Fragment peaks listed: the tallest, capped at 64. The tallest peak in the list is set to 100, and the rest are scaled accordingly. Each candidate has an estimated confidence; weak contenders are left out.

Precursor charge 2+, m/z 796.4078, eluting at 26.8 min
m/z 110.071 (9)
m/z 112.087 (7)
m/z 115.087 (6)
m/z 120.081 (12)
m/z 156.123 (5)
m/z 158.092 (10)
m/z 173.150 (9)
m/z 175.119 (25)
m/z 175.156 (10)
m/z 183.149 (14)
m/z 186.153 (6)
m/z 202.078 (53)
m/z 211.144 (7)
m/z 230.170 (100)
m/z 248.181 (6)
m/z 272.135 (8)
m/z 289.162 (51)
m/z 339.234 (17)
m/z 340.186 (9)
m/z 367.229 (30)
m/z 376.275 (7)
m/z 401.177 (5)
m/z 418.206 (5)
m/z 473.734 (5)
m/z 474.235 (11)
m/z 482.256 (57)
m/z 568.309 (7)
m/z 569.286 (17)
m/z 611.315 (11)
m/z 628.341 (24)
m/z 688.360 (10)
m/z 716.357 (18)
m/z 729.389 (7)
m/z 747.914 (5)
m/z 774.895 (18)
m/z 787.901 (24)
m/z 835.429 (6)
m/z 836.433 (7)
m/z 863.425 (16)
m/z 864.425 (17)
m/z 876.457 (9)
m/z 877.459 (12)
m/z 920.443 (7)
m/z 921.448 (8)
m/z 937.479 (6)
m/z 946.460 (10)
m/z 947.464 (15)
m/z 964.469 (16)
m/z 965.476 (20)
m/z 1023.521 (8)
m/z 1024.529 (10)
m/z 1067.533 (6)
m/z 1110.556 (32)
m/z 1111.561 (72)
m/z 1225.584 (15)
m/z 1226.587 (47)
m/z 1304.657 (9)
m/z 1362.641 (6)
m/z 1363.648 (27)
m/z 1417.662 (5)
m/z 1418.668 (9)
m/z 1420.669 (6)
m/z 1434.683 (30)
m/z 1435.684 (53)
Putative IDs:
* [TMT6plex]-HDSFFTPIEGGR | 0.99
Modifications: a TMT 6/10/11-plex tag on the N-terminus | Theoretical neutral mass: 1590.7993 Da | Mass error: +1.1 ppm | Cleavages seen: 9 of 11 | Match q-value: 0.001
Matched peaks: y1 175.119, y3 289.162, y4 418.206, y6 628.341, y7 729.389, y8 876.457, y9 1023.521, y10 1110.556, y11 1225.584, b1 367.229, b2 482.256, b3 569.286, b4 716.357, b5 863.425, b6 964.469, y1-NH3 158.092, y3-NH3 272.135, y4-NH3 401.177, y6-NH3 611.315, b6-H2O 946.460, b6-H2O++ 473.734, a1 339.234, a4 688.360, a5 835.429, precursor-NH3++ 787.901, internal-PIE 340.186, immonium H 110.071, immonium R-NH3 112.087, immonium F 120.081, cleaved tag 230.170

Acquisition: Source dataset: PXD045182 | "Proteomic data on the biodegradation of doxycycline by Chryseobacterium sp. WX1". Organism: Chryseobacterium sp. P567. Sample conditions: strain: WX1; material: cells; time: 24 h; medium: doxycycline degradation medium. Cleavage enzyme: trypsin. Fragmentation: HCD; instrument: Orbitrap Exploris 480.